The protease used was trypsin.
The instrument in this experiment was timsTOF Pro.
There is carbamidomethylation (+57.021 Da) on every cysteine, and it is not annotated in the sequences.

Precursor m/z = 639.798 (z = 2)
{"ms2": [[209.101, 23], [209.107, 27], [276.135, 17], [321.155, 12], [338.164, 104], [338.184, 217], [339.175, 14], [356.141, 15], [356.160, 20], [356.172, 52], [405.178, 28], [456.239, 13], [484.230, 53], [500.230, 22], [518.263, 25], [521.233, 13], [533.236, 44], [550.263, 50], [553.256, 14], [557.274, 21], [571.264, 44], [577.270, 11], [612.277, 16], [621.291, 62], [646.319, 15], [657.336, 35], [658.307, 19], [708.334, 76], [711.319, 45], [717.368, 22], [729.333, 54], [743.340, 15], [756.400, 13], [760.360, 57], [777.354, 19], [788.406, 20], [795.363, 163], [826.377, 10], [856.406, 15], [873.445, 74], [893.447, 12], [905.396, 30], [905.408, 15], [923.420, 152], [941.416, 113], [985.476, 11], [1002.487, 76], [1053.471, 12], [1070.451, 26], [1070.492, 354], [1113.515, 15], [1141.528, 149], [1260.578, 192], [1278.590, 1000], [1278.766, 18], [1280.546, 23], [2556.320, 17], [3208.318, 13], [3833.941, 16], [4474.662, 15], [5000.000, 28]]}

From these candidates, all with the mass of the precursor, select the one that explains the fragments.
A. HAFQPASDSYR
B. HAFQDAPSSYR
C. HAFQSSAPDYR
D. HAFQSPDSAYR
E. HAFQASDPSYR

The answer is C.

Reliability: high
Fragment matches: precursor = 1278.590, y9 = 1070.492, y2 = 338.184, y7 = 795.363, y8 = 923.420, y10 = 1141.528, b9 = 941.416, b3-H2O = 338.164, y6 = 708.334, y5 = 621.291, b7 = 729.333, b4 = 484.230, b3 = 356.172, y4 = 550.263, b7-H2O = 711.319, b5 = 571.264, y4-NH3 = 533.236, b8-NH3++ = 405.178, b2 = 209.101, b7-H2O++ = 356.160, y7-H2O = 777.354, internal FQ = 276.135, y8-H2O = 905.408, b5-H2O = 553.256, a4 = 456.239, y2-NH3 = 321.155, y9-NH3 = 1053.471, b8 = 826.377